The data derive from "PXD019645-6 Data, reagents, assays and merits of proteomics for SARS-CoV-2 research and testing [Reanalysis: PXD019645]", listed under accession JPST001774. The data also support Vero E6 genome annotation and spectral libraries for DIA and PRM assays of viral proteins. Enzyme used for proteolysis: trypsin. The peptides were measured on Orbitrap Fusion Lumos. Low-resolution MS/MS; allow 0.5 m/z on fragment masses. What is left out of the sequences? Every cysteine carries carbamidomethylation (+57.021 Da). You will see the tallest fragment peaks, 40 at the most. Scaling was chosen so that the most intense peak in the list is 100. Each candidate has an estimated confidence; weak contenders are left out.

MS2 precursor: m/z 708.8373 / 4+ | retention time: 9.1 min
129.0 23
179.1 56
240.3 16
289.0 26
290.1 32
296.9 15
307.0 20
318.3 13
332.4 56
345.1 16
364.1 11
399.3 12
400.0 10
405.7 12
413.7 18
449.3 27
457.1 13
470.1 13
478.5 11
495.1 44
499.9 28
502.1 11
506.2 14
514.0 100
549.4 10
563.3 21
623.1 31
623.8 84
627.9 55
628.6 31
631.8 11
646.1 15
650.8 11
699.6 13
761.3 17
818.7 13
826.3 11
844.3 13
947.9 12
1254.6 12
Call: RGSGHPAYAEVEPVGEKEGFIVSEQC
Reliability: 99%
Modified residues: only the fixed ones
Elemental formula: C122H186N34O42S
Theoretical neutral mass: 2831.3185 Da
Backbone bonds with an ion: 12 of 25
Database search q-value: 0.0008
Order not shown by the fragments: R1-H5, P13-E16, K17-E18, G19-E24
Ions assigned: 179.1 = y1, 307.0 = y2, 495.1 = b5, 296.9 = b6^2, 332.4 = b7^2, 826.3 = b8, 413.7 = b8^2, 449.3 = b9^2, 514.0 = b10^2, 563.3 = b11^2, 1254.6 = b12, 627.9 = b12^2, 818.7 = b16^2, 947.9 = b18^2, 289.0 = y2-H2O, 290.1 = y2-NH3, 506.2 = y4-NH3, 129.0 = a1